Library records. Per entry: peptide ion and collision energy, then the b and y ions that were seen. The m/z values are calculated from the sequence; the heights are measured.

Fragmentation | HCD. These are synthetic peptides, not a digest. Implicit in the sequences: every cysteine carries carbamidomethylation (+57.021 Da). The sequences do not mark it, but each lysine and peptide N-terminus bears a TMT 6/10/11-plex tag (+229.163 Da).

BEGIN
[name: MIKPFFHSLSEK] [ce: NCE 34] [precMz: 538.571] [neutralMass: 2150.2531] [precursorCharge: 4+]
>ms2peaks
296.6788 : 0.01 (y3(2+));
361.2107 : 0.01 (b1);
376.2757 : 0.15 (y1);
416.2800 : 0.15 (b3(2+));
453.9386 : 0.22 (b7(3+));
465.2663 : 0.05 (y6(2+));
474.2948 : 0.05 (b2);
482.9492 : 0.41 (b8(3+));
505.3183 : 0.26 (y2);
520.6439 : 0.04 (b9(3+));
538.3406 : 0.43 (b5(2+));
549.6546 : 0.05 (b10(3+));
592.3503 : 0.64 (y3);
611.8748 : 1.00 (b6(2+));
680.4042 : 0.12 (b7(2+));
705.4344 : 0.22 (y4);
723.9202 : 0.04 (b8(2+));
792.4664 : 0.20 (y5);
929.5254 : 0.01 (y6)
END

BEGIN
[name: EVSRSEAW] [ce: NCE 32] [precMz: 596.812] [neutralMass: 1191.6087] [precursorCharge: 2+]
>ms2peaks
205.0972 : 0.52 (y1);
276.1343 : 0.33 (y2);
351.2108 : 0.35 (b4(2+));
359.2128 : 0.38 (b1);
394.7268 : 0.17 (b5(2+));
458.2812 : 0.19 (b2);
459.2481 : 1.00 (b6(2+));
494.7667 : 0.56 (b7(2+));
545.3132 : 0.19 (b3);
735.3420 : 0.21 (y6);
834.4105 : 0.58 (y7);
917.4890 : 0.08 (b6);
988.5261 : 0.10 (b7)
END

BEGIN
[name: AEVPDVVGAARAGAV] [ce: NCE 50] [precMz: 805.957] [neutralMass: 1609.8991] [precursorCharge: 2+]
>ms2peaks
118.0863 : 0.03 (y1);
189.1234 : 0.04 (y2);
301.2073 : 0.67 (b1);
430.2499 : 1.00 (b2);
473.2831 : 0.03 (y5);
529.3184 : 0.30 (b3);
544.3202 : 0.02 (y6);
615.3573 : 0.01 (y7);
626.3711 : 0.01 (b4);
672.3787 : 0.04 (y8);
741.3980 : 0.45 (b5);
771.4471 : 0.15 (y9);
840.4664 : 0.10 (b6);
870.5156 : 0.10 (y10);
939.5349 : 0.01 (b7);
985.5425 : 0.01 (y11);
996.5563 : 0.01 (b8);
1082.5953 : 0.03 (y12);
1181.6637 : 0.01 (y13)
END

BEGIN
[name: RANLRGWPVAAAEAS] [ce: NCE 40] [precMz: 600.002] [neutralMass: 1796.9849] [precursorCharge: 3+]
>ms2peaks
106.0499 : 0.36 (y1);
177.0870 : 0.27 (y2);
386.2713 : 0.07 (b1);
420.7719 : 0.07 (b5(2+));
449.2826 : 0.05 (b6(2+));
457.3084 : 0.02 (b2);
542.3223 : 0.08 (b7(2+));
571.3514 : 0.02 (b3);
590.8487 : 0.10 (b8(2+));
640.3829 : 0.38 (b9(2+));
675.9014 : 0.92 (b10(2+));
684.4354 : 0.03 (b4);
711.4200 : 1.00 (b11(2+));
746.9385 : 0.57 (b12(2+));
811.4598 : 0.39 (b13(2+));
840.5366 : 0.02 (b5);
846.9784 : 0.01 (b14(2+))
END

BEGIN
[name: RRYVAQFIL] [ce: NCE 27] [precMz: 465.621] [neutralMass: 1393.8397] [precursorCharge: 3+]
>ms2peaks
132.1019 : 0.13 (y1);
245.1860 : 0.03 (y2);
502.3036 : 0.36 (b6(2+));
575.8378 : 1.00 (b7(2+));
632.3798 : 0.33 (b8(2+))
END

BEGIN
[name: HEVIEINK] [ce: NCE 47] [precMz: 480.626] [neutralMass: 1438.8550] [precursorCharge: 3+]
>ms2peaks
184.1182 : 0.05 (b1(2+));
248.6395 : 0.17 (b2(2+));
298.1737 : 0.07 (b3(2+));
367.2291 : 0.61 (b1);
376.2757 : 0.24 (y1);
490.3187 : 0.40 (y2);
496.2717 : 1.00 (b2);
595.3401 : 0.41 (b3);
603.4027 : 0.09 (y3);
708.4242 : 0.06 (b4);
732.4453 : 0.04 (y4);
837.4668 : 0.02 (b5)
END

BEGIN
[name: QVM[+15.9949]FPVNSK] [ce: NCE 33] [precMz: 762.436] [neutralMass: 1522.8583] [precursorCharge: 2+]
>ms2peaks
358.2288 : 0.69 (b1);
376.2757 : 0.23 (y1);
387.2396 : 0.04 (y5(2+));
457.2972 : 0.50 (b2);
463.3078 : 0.19 (y2);
577.3507 : 0.28 (y3);
604.3326 : 0.24 (b3);
676.4191 : 0.04 (y4);
751.4010 : 0.31 (b4);
773.4719 : 1.00 (y5);
920.5403 : 0.32 (y6);
947.5222 : 0.05 (b6);
1067.5757 : 0.10 (y7);
1148.5972 : 0.04 (b8);
1166.6440 : 0.12 (y8)
END

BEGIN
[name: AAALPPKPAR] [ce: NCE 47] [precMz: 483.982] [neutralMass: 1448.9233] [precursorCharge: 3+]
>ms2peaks
172.1080 : 0.01 (y3(2+));
175.1190 : 0.39 (y1);
246.1561 : 0.02 (y2);
301.2073 : 0.27 (b1);
343.2088 : 0.18 (y3);
372.2444 : 0.64 (b2);
399.2634 : 0.08 (y5(2+));
443.2816 : 1.00 (b3);
447.7898 : 0.22 (y6(2+));
504.3318 : 0.01 (y7(2+));
554.3682 : 0.04 (b7(2+));
556.3656 : 0.45 (b4);
653.4184 : 0.01 (b5);
700.4667 : 0.02 (y4);
797.5195 : 0.12 (y5);
894.5723 : 0.27 (y6);
1007.6563 : 0.02 (y7);
1078.6935 : 0.01 (y8);
1149.7306 : 0.01 (y9)
END

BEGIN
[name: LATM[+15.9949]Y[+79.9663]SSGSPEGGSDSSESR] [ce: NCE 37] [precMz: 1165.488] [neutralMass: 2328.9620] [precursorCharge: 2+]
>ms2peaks
175.1190 : 0.22 (y1);
262.1510 : 0.44 (y2);
343.2543 : 0.71 (b1);
391.1936 : 0.08 (y3);
414.2914 : 0.53 (b2);
478.2256 : 0.12 (y4);
515.3391 : 0.31 (b3);
565.2576 : 1.00 (y5);
680.2845 : 0.08 (y6);
767.3166 : 0.05 (y7);
824.3381 : 0.12 (y8);
881.3596 : 0.44 (y9);
1010.4021 : 0.06 (y10);
1107.4548 : 0.55 (y11);
1194.4869 : 0.11 (y12);
1251.5084 : 0.18 (y13);
1338.5404 : 0.14 (y14);
1425.5724 : 0.13 (y15)
END

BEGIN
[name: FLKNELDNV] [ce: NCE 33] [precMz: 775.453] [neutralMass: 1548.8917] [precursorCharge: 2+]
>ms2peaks
232.1292 : 0.02 (y2);
377.2386 : 0.09 (b1);
481.3154 : 0.05 (b4(2+));
490.3227 : 0.05 (b2);
545.8367 : 0.29 (b5(2+));
602.3787 : 0.20 (b6(2+));
659.8922 : 1.00 (b7(2+));
716.9136 : 0.30 (b8(2+));
847.5806 : 0.02 (b3);
1060.5836 : 0.04 (y7);
1090.6661 : 0.03 (b5);
1173.6677 : 0.04 (y8);
1318.7771 : 0.01 (b7)
END

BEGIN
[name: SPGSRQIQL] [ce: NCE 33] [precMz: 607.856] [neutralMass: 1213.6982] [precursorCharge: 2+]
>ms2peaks
132.1019 : 0.02 (y1);
260.1605 : 0.16 (y2);
317.2022 : 1.00 (b1);
357.7084 : 0.23 (b5(2+));
373.2445 : 0.03 (y3);
421.7377 : 0.19 (b6(2+));
449.7589 : 0.05 (y8(2+));
471.2765 : 0.06 (b3);
478.2798 : 0.19 (b7(2+));
501.3031 : 0.02 (y4);
542.3090 : 0.69 (b8(2+));
558.3085 : 0.10 (b4);
714.4096 : 0.07 (b5);
801.4577 : 0.04 (y7);
842.4682 : 0.02 (b6);
898.5105 : 0.92 (y8)
END

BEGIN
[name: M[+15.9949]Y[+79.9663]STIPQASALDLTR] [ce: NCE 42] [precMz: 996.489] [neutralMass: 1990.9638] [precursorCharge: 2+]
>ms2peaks
175.1190 : 0.50 (y1);
276.1666 : 0.11 (y2);
377.2056 : 0.07 (b1);
389.2507 : 1.00 (y3);
504.2776 : 0.11 (y4);
617.3617 : 0.05 (y5);
620.2353 : 0.01 (b2);
688.3988 : 0.09 (y6);
707.2673 : 0.02 (b3);
775.4308 : 0.08 (y7);
808.3150 : 0.06 (b4);
846.4680 : 0.11 (y8);
921.3990 : 0.05 (b5);
974.5266 : 0.02 (y9);
1071.5793 : 0.46 (y10);
1184.6633 : 0.10 (y11);
1285.7111 : 0.06 (y12);
1372.7430 : 0.05 (y13);
1615.7727 : 0.02 (y14)
END

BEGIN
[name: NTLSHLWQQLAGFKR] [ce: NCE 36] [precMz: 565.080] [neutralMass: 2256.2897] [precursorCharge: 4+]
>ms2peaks
175.1190 : 0.07 (y1);
344.2131 : 0.03 (b1);
391.7216 : 0.54 (b5(2+));
404.2556 : 0.04 (y5(2+));
445.2608 : 0.16 (b2);
448.2636 : 0.16 (b6(2+));
460.7976 : 0.06 (y6(2+));
524.8269 : 0.18 (y7(2+));
538.3140 : 0.07 (y11(3+));
541.3032 : 0.03 (b7(2+));
558.3448 : 0.20 (b3);
567.3246 : 0.02 (y12(3+));
588.8561 : 0.48 (y8(2+));
605.3325 : 0.07 (b8(2+));
645.3769 : 0.59 (b4);
669.3618 : 0.05 (b9(2+));
681.8958 : 1.00 (y9(2+));
736.4667 : 0.02 (y4);
738.4379 : 0.36 (y10(2+));
782.4358 : 0.10 (b5);
806.9673 : 0.03 (y11(2+));
850.4833 : 0.03 (y12(2+));
895.5199 : 0.02 (b6);
920.5879 : 0.02 (y6);
1048.6465 : 0.02 (y7)
END